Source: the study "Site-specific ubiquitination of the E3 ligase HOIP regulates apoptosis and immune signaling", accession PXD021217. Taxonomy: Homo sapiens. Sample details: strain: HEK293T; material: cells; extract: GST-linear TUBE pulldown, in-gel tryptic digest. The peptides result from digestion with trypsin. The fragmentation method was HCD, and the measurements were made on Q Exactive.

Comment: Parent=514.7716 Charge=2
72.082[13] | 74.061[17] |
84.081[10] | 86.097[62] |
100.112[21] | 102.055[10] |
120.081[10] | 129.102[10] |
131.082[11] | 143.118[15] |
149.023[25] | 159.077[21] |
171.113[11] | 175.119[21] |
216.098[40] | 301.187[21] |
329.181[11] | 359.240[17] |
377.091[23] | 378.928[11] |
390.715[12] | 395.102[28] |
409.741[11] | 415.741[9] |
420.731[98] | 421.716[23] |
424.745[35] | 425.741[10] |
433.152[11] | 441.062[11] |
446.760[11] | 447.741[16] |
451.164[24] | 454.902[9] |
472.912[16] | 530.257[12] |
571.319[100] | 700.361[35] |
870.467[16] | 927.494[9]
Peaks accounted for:
175.12  y1 +R
359.24  y3 +LA
571.32  y5 +PD
700.36  y6 +E
870.47  y8 +GL
927.49  y9 +G
159.08  b2 +TG
216.10  b3 +G
329.18  b4 +L
74.06  a1
131.08  a2
301.19  a4
143.12  GL-CO internal
171.11  GL internal
86.10  immonium L/I
102.06  immonium E
Putative peptide: TGGLEPDLAR
ID confidence: 0.99
Modified residues: none
Precursor mass error: -1.1 ppm
Matched intensity: 47%
Bonds covered: 7 of 9
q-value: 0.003
Protein's organism: Homo sapiens
Precursor neutral mass: 1027.529 Da
Stretches of unproven order: P6-D7, L8-A9